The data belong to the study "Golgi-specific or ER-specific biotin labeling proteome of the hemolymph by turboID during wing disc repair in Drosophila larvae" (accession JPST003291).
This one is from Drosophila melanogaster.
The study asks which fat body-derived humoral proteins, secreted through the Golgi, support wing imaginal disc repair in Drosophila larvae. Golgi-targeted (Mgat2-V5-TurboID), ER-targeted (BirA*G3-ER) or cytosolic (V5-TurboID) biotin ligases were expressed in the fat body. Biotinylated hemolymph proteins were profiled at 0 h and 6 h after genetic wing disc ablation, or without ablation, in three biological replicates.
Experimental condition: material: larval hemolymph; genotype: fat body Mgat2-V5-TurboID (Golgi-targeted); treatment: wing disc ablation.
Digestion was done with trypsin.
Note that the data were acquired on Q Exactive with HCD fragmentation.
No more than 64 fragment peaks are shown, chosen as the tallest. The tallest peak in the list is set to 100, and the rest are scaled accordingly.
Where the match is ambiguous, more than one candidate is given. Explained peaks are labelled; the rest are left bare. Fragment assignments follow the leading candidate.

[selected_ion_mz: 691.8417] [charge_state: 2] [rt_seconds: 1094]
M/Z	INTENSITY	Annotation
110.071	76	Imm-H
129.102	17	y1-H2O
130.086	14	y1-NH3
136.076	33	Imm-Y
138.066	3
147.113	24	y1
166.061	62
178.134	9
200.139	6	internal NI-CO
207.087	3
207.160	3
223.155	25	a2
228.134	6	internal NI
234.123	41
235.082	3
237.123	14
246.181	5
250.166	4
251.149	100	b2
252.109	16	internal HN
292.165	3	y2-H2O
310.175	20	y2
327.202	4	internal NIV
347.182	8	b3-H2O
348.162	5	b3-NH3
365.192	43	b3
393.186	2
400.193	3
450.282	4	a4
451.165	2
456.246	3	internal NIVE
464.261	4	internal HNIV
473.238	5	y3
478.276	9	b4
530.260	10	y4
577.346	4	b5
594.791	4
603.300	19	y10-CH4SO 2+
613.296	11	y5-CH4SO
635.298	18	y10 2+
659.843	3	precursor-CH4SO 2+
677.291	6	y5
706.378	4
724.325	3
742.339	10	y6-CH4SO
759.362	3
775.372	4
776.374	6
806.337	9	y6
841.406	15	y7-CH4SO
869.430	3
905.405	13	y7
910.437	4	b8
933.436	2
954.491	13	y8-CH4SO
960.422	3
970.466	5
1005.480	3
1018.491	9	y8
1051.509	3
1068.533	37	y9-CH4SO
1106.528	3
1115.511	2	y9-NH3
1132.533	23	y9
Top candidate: IHNIVEM[+15.9949]GYYK (confidence 99%)
Molecular formula: C63H95N15O18S; Bond coverage: 10 of 10; From protein: Larval serum protein 1 beta chain (Lsp1beta, P11996); Protein's organism: Drosophila melanogaster; Measured neutral mass: 1381.669 Da; Stretches of unproven order: none